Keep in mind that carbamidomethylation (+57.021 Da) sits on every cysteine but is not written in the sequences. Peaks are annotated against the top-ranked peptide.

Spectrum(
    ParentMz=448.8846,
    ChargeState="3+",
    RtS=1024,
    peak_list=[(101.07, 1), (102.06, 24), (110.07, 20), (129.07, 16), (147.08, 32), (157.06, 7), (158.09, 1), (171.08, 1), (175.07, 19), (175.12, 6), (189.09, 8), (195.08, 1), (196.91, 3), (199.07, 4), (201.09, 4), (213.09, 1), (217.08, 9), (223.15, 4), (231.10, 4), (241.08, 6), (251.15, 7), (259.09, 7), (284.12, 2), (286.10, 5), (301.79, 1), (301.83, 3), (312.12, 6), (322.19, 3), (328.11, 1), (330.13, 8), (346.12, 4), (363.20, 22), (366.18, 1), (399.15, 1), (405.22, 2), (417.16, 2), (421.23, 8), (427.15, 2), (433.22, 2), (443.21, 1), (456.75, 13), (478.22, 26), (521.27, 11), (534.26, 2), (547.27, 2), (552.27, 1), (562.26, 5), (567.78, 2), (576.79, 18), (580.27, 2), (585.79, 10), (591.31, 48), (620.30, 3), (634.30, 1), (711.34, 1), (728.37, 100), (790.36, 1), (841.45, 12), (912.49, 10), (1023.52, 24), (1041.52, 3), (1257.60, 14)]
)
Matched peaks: Imm-E (102.06), Imm-H (110.07), a2 (147.08), b2-H2O (157.06), y1-NH3 (158.09), int ST-H2O (171.08), b2 (175.07), y1 (175.12), int ST (189.09), int SE-H2O (199.07), int EA (201.09), int SE (217.08), int LH-CO (223.15), int EE-CO (231.10), int EE-H2O (241.08), int LH (251.15), int EE (259.09), b3-H2O (286.10), int EEA-H2O (312.12), int ALH (322.19), int SEE-H2O (328.11), int EEA (330.13), int SEE (346.12), y3 (363.20), int HLD (366.18), int SEEA (417.16), y7++ (421.23), precursor-NH3+++ (443.21), y8++ (456.75), y4 (478.22), y9++ (521.27), y10-H2O++ (576.79), y10++ (585.79), y5 (591.31), y11-H2O++ (620.30), y6-NH3 (711.34), y6 (728.37), y7 (841.45), y8 (912.49), y9-H2O (1023.52), y9 (1041.52), y11 (1257.60)
Candidates:
1. SSEEALHLDSTR 99%
Molecular formula: C54H89N17O23; Intensity explained: 91%; Bonds covered: 10 of 11; Taxon: Sordaria macrospora

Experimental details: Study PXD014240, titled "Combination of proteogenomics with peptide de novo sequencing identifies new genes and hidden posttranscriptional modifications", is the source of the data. Sample origin: Sordaria macrospora. Conditions of this sample: strain: R19027 (wild type); genotype: wild type; genome: PRJNA391581; material: mycelium; time: 7 days; medium: BMM liquid medium; method: trypsin digestion, pH 8. Digestion of the proteins employed trypsin.